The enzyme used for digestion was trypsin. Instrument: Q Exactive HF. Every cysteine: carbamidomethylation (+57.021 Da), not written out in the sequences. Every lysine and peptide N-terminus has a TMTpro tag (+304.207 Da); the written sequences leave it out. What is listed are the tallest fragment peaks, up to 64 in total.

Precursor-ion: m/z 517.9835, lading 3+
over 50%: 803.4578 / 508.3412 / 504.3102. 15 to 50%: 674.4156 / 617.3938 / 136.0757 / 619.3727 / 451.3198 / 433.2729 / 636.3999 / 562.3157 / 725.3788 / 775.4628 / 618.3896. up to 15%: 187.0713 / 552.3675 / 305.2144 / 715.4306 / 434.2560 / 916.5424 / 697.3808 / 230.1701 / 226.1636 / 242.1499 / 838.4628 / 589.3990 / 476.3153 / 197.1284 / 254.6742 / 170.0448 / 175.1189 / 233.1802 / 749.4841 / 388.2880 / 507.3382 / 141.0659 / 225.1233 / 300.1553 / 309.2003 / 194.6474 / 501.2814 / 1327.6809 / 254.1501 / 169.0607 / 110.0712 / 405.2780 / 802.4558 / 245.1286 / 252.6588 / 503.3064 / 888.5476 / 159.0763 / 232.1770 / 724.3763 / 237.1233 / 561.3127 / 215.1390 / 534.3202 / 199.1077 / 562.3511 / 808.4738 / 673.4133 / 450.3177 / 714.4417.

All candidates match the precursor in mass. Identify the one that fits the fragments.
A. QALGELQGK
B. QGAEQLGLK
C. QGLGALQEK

It is A, QALGELQGK. Matched b and y ions: 12 for A, 3 for B and 3 for C.

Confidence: 99%
Peak annotations: 159.0763 is int(GE-CO); 169.0607 is int(GE-H2O); 187.0713 is int(GE); 226.1636 is y1++; 242.1499 is int(LQ); 254.6742 is y2++; 300.1553 is int(LGE); 305.2144 is cleaved tag; 405.2780 is a1; 433.2729 is b1; 451.3198 is y1; 476.3153 is a2; 504.3102 is b2; 508.3412 is y2; 589.3990 is a3; 617.3938 is b3; 618.3896 is y3-H2O; 619.3727 is y3-NH3; 636.3999 is y3; 674.4156 is b4; 749.4841 is y4; 775.4628 is a5; 803.4578 is b5; 888.5476 is a6; 916.5424 is b6